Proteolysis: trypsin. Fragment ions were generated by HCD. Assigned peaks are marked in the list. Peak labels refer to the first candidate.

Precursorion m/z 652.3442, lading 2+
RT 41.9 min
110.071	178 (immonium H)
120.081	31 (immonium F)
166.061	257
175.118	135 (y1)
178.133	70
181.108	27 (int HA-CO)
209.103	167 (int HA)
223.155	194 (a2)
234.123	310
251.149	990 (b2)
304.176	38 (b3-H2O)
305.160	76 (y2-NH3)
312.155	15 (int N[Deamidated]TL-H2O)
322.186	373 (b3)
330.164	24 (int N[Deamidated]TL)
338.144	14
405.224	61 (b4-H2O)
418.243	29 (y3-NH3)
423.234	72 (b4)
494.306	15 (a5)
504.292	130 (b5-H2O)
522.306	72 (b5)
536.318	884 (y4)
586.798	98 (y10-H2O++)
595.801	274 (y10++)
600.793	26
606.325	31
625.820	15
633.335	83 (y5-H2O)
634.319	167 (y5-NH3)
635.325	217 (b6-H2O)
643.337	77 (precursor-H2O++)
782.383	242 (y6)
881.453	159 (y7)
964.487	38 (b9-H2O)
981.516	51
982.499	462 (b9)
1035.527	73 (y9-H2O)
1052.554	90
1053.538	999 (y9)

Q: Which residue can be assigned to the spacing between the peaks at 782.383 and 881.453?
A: The peaks are 99.070 apart, matching valine (V) with residue mass 99.068.

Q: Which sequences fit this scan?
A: LHATVMN[Deamidated]TLFR
Confidence: high, 99%

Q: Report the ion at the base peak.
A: At m/z 1053.538: y9, corresponding to the last 9 residues (ATVMNTLFR), charge 1+.

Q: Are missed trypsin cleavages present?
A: No.

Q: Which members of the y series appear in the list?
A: y1, y4, y6, y7, y9 and y10.